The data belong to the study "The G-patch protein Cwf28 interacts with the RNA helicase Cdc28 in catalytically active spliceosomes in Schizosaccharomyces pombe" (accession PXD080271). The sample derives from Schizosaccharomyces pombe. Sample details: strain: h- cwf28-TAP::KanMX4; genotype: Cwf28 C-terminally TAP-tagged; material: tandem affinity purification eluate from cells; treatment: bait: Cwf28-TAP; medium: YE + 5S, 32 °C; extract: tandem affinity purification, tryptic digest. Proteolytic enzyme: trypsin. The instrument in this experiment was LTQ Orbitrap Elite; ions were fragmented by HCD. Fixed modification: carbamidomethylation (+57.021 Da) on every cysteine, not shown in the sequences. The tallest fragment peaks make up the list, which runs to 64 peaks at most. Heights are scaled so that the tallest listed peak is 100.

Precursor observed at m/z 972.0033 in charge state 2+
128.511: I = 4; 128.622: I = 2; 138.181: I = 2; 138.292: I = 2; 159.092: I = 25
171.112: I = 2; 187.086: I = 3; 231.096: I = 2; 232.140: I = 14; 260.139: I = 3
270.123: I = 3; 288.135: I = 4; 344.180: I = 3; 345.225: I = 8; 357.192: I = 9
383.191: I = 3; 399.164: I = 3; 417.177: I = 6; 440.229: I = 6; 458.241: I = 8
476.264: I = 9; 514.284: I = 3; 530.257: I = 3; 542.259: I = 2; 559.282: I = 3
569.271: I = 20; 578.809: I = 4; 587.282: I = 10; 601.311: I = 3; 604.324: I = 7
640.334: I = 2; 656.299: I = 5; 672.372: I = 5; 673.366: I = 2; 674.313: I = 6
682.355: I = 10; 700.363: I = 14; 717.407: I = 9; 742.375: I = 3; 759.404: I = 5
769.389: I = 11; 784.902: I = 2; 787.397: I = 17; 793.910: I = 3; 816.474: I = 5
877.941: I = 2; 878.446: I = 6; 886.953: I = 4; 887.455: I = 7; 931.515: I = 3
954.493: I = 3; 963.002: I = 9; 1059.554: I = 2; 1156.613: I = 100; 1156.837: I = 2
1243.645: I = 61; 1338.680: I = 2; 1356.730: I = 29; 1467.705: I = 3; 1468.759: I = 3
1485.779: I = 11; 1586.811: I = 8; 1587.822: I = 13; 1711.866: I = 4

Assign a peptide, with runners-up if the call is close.
GIWTELSPQDVLQMLGR
Match probability: 99%

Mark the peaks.
159.092 = imm(W), 171.112 = b2, 231.096 = internal TE, 232.140 = y2, 260.139 = internal WT-CO, 270.123 = internal WT-H2O, 288.135 = internal WT, 344.180 = internal TEL, 345.225 = y3, 357.192 = b3, 399.164 = internal WTE-H2O, 417.177 = internal WTE, 440.229 = b4-H2O, 458.241 = b4, 476.264 = y4, 530.257 = internal IWTE, 569.271 = b5-H2O, 578.809 = y10²⁺, 587.282 = b5, 604.324 = y5, 672.372 = a6, 682.355 = b6-H2O, 700.363 = b6, 717.407 = y6, 759.404 = a7, 769.389 = b7-H2O, 784.902 = y14-H2O²⁺, 787.397 = b7, 793.910 = y14²⁺, 816.474 = y7, 877.941 = y15-H2O²⁺, 878.446 = y15-NH3²⁺, 886.953 = y15²⁺, 887.455 = y15²⁺ isotope, 963.002 = prec-H2O²⁺, 1059.554 = y9, 1156.613 = y10, 1243.645 = y11, 1356.730 = y12, 1468.759 = y13-NH3, 1485.779 = y13, 1586.811 = y14, 1587.822 = y14 isotope, 1711.866 = b15

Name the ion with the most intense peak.
For m/z 1156.613, the assignment is y10: the last 10 residues (PQDVLQMLGR), charge 1+.

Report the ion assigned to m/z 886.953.
m/z: 886.953 | Ion: y15²⁺ | Description: the last 15 residues (WTELSPQDVLQMLGR), charge 2+

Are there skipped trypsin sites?
Count: 0.